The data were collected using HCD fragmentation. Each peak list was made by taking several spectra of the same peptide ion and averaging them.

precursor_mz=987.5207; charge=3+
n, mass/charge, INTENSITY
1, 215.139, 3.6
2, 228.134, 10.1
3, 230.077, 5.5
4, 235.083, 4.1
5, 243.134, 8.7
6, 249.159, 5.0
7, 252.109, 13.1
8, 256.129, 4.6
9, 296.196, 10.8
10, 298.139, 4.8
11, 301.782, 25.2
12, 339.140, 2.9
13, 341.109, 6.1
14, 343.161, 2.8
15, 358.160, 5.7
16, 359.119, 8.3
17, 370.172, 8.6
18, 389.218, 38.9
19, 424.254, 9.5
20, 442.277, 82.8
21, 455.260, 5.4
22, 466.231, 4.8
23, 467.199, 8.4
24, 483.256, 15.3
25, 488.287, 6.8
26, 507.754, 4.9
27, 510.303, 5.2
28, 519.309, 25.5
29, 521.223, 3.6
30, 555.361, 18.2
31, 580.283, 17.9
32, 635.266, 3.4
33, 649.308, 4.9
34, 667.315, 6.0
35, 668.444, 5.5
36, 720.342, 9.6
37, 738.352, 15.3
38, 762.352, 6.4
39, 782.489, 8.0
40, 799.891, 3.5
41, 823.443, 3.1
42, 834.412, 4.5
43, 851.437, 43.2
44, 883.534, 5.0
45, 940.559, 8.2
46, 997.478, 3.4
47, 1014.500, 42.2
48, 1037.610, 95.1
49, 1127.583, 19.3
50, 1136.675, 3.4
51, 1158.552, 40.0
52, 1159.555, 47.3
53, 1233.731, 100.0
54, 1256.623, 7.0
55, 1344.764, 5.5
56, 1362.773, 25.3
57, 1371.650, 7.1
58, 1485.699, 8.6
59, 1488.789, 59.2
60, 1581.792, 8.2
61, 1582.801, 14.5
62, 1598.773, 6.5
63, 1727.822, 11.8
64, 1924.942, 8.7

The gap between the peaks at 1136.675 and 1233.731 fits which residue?
The spacing comes out at 97.056. That corresponds to proline (P), residue mass 97.053.

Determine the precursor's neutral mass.
That works out to 2959.540 Da: (m/z − 1.00728) × 3.

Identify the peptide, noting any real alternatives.
NHSQISALYIEDNIEPVPGTNIIPGLR (confident, 99%)

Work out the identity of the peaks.
y4 442.28; y5 555.36; y6 668.44; y7 782.49; y8 883.53; y9 940.56; y10 1037.61; y10++ 519.31; y11 1136.68; y12 1233.73; y13 1362.77; b2 252.11; b3 339.14; b4 467.20; b5 580.28; b6 667.32; b7 738.35; b8 851.44; b9 1014.50; b9++ 507.75; b10 1127.58; b11 1256.62; b12 1371.65; b13 1485.70; b14 1598.77; b14++ 799.89; b15 1727.82; y10-H2O++ 510.30; y13-H2O 1344.76; b2-NH3 235.08; b6-H2O 649.31; b7-H2O 720.34; b8-NH3 834.41; b9-NH3 997.48; a8 823.44; IE-CO internal 215.14; NI internal 228.13; DN internal 230.08; IE internal 243.13; PGT internal 256.13; EDN-H2O internal 341.11; DNI internal 343.16; IED internal 358.16; EDN internal 359.12; PGTN internal 370.17; PGTNI internal 483.26; YIED internal 521.22

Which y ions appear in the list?
y4, y5, y6, y7, y8, y9, y10, y11, y12 and y13.

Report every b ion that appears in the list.
b2, b3, b4, b5, b6, b7, b8, b9, b10, b11, b12, b13, b14 and b15.

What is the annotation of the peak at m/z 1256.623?
The annotation at m/z 1256.623 is b11, which stands for the first 11 residues (NHSQISALYIE), charge 1+.